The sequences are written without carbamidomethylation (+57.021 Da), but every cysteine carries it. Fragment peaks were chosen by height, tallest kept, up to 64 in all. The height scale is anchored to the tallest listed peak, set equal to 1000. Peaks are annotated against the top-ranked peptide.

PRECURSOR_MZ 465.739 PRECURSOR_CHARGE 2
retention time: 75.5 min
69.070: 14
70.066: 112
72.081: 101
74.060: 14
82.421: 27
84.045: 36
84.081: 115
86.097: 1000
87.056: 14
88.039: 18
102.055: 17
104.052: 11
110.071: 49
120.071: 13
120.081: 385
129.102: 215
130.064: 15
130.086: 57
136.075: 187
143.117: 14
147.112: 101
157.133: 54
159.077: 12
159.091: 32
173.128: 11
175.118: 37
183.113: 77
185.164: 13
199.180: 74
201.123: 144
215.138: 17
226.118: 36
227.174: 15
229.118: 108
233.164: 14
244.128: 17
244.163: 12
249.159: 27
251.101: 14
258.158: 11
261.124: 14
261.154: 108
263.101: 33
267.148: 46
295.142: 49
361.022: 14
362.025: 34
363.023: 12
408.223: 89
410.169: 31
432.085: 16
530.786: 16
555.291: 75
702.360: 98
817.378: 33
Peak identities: K-17 immonium = 84.081; L/I immonium = 86.097; N immonium = 87.056; D immonium = 88.039; F immonium = 120.081; y1-18 = 129.102; y1-17 = 130.086; y1 = 147.112; a2 = 201.123; b2 = 229.118; y2-17 = 244.128; y2 = 261.154; internal-DF = 263.101; internal-FF-28 = 267.148; internal-FF = 295.142; y3 = 408.223; internal-DFF = 410.169; y4 = 555.291; y5 = 702.360; y6 = 817.378
Candidate sequences:
1. LDFFFNK [0.99]
PTMs: none
Elemental formula: C47H63N9O11
Matched intensity: 70%
Order not fixed by the main ion series: none

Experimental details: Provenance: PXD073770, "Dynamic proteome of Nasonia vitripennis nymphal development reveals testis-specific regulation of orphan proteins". Biological source: Nasonia vitripennis. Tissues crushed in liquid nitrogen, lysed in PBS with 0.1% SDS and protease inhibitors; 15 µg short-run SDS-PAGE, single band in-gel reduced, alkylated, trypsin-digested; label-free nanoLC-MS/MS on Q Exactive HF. enzyme=trypsin. These spectra were measured on Q Exactive HF.